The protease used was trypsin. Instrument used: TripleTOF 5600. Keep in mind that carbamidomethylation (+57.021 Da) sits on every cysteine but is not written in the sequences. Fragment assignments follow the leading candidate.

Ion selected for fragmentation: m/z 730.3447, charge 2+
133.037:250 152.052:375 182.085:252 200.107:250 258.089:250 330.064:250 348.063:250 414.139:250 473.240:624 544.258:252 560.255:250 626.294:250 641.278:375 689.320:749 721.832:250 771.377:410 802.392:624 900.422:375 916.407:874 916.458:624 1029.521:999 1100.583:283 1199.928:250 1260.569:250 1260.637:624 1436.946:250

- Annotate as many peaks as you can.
  473.240 is y4 | 689.320 is y6 | 802.392 is y7 | 1029.521 is y9 | 1260.569 is y11 | 200.107 is b2 | 544.258 is b5 | 771.377 is b7 | 900.422 is b8 | 414.139 is b4-NH3 | 641.278 is b6-NH3 | 721.832 is parent-NH3++

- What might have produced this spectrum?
  AQCAINIESPNDK
Match probability: 0.99
Other possibilities: nothing close

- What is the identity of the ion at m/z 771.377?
  That peak, m/z 771.377, is b7: the first 7 residues (AQCAINI), charge 1+.

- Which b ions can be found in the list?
  b2, b5, b7 and b8.

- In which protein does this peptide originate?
  Protein YhjJ (yhjJ, P37648), residues 334 to 346.

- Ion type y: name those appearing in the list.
  y4, y6, y7, y9 and y11.